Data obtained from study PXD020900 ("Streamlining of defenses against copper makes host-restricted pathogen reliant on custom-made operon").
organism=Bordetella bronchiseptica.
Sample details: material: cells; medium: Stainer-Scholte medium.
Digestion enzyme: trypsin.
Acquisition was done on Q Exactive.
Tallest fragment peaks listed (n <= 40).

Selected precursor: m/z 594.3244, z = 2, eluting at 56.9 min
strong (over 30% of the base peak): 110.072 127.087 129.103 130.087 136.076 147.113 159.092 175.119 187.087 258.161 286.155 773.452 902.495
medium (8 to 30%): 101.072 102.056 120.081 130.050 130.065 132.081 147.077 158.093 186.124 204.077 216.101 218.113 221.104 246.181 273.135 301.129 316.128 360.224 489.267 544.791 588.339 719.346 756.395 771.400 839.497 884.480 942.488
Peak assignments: y1 = 147.113, y2 = 246.181, y3 = 360.224, y4 = 489.267, y5 = 588.339, y7 = 773.452, y8 = 902.495, y9++ = 544.791, b2 = 286.155, y1-H2O = 129.103, y1-NH3 = 130.087, y8-H2O = 884.480, a2 = 258.161, imm E = 102.056, imm W = 159.092
Plausible peptides: {"VWEGKVENVK": "confident"}
Mods: none
Elemental formula: C54H86N14O16
Calculated mass: 1186.6346 Da
Precursor mass error: -0.3 ppm
Share of listed intensity explained: 48%
Protein's organism: Bordetella bronchiseptica
Precursor neutral mass: 1186.634 Da
Stretches of unproven order: G4-K5